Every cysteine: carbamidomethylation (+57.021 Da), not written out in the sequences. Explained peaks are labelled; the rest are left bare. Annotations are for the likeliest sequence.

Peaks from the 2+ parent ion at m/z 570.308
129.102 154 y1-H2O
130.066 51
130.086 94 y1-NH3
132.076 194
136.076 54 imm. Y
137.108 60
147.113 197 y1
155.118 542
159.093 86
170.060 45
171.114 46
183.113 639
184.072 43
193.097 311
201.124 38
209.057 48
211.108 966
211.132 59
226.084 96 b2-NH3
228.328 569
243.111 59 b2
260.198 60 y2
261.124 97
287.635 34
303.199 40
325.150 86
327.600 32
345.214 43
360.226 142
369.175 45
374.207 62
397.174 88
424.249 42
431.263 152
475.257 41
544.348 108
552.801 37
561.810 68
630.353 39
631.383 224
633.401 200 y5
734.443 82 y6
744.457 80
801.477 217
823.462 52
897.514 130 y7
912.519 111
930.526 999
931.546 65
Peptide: NQYTPYIIK (0.90)
Modified residues: none; Formula: C54H82N12O15; Monoisotopic mass: 1138.6023 Da; Intensity explained: 15%; Cleavages seen: 5 of 8; Measured neutral mass: 1138.601 Da; Order taken from the database: N1-Q2, P5-I7

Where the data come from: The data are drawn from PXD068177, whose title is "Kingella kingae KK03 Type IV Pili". The sample was sourced from Kingella kingae PYKK081. Pili sheared from plate-grown bacteria, ultracentrifuged and ammonium sulfate precipitated; PreOmics iST in-solution LysC/trypsin digestion; nano UPLC on Orbitrap Exploris 480, data-dependent acquisition; MaxQuant search. Sample details: strain: KK03; genotype: wild type; material: purified type IV pili; medium: chocolate agar. Enzymatic digestion was performed using trypsin. MS instrument: Orbitrap Exploris 480.